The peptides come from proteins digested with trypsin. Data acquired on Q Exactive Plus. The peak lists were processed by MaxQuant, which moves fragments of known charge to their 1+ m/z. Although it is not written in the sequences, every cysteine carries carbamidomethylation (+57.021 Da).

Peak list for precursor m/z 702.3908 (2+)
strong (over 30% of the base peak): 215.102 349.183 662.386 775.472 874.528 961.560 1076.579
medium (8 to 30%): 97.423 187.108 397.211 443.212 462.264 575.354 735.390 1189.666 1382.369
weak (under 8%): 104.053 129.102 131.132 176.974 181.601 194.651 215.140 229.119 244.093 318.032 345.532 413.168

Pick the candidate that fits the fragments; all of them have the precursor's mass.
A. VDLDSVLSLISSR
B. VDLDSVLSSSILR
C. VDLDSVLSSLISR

VDLDSVLSLISSR (A).

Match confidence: confident, 99%
Peak labels:
187.108,a2
215.102,b2
229.119,internal DL
349.183,y3
443.212,b4
462.264,y4
575.354,y5
662.386,y6
775.472,y7
874.528,y8
961.560,y9
1076.579,y10
1189.666,y11